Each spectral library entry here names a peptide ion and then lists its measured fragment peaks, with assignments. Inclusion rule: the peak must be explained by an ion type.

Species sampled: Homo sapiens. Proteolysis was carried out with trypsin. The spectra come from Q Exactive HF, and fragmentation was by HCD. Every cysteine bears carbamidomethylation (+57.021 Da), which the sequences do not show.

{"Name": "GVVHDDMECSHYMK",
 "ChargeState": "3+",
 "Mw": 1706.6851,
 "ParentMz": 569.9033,
 "mz": [129.1019, 130.0859, 133.0427, 136.0753, 147.1123, 157.0968, 278.1527, 289.6411, 352.1621, 365.2292, 367.1173, 368.1194, 385.1283, 388.1604, 393.2235, 413.1695, 441.2153, 467.1875, 484.8484, 499.1592, 548.1895, 578.2745, 623.2758, 665.3035, 726.3197, 754.3181, 825.3359, 883.3593, 1200.4410],
 "rel_int": [1.00, 0.29, 0.19, 0.23, 0.38, 0.17, 0.14, 0.05, 0.05, 0.06, 0.05, 0.27, 0.09, 0.12, 0.05, 0.04, 0.11, 0.11, 0.07, 0.05, 0.05, 0.07, 0.29, 0.10, 0.05, 0.12, 0.09, 0.06, 0.07],
 "annotation": ["a2", "y1-NH3", "imm C(cam)", "imm Y", "y1", "b2", "y2", "y4 2+", "VHD internal", "a4", "CSH-H2O internal", "HDD internal", "CSH internal", "SHY internal", "b4", "y6 2+", "y3", "VHDD internal", "y11 3+", "HDDM internal", "CSHY internal", "y4", "b6", "y5", "a7", "b7", "y6", "b8", "y9"]}
Estimated confidence: 0.99